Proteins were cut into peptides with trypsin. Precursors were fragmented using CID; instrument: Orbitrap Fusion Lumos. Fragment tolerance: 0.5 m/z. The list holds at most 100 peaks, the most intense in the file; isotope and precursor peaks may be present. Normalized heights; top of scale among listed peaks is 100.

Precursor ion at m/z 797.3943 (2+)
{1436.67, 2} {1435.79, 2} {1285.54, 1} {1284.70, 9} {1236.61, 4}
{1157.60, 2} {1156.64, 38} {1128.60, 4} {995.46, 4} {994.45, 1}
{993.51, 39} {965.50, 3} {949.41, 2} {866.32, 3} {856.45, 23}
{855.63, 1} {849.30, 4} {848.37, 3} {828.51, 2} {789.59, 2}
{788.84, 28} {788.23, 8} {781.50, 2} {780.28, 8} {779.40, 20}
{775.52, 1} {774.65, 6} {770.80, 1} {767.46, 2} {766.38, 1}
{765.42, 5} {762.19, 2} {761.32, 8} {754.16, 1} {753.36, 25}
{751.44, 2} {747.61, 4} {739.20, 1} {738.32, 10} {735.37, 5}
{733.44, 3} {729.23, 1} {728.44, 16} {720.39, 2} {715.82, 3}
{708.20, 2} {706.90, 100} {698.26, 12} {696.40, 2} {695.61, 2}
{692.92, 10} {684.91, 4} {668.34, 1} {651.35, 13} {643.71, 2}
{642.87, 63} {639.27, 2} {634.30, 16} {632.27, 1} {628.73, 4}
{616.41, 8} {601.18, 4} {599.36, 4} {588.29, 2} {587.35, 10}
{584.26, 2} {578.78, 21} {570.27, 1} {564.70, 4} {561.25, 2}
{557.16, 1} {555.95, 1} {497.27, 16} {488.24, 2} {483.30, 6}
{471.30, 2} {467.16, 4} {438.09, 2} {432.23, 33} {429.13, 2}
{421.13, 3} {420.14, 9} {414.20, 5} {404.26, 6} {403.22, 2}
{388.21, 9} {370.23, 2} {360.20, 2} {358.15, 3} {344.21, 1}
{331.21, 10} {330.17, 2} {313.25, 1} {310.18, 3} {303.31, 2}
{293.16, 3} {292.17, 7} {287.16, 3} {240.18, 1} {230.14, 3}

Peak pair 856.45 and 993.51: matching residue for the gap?
It works out to 137.06, which fits histidine (H) (residue mass 137.06).

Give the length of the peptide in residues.
10 residues in total.

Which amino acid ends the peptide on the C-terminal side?
Tyrosine (Y)

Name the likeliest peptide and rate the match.
* (+229.16)-QLQEQHYQQY [0.99]

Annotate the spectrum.
310.18 -> y2, 438.09 -> y3, 601.18 -> y4, 738.32 -> y5, 866.32 -> y6, 995.46 -> y7, 1236.61 -> y9, 358.15 -> b1, 471.30 -> b2, 599.36 -> b3, 728.44 -> b4, 856.45 -> b5, 993.51 -> b6, 497.27 -> b6 2+, 1156.64 -> b7, 578.78 -> b7 2+, 1284.70 -> b8, 642.87 -> b8 2+, 706.90 -> b9 2+, 292.17 -> y2-H2O, 420.14 -> y3-H2O, 848.37 -> y6-H2O, 849.30 -> y6-NH3, 965.50 -> a6, 1128.60 -> a7, 788.23 -> parent-H2O 2+, 739.20 -> y5 isotope, 994.45 -> b6 isotope, 1157.60 -> b7 isotope, 1285.54 -> b8 isotope

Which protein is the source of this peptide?
Golgi resident protein GCP60 (Acbd3, Q7TNY6), residues 276 to 285.

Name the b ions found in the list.
b1, b2, b3, b4, b5, b6, b7, b8 and b9.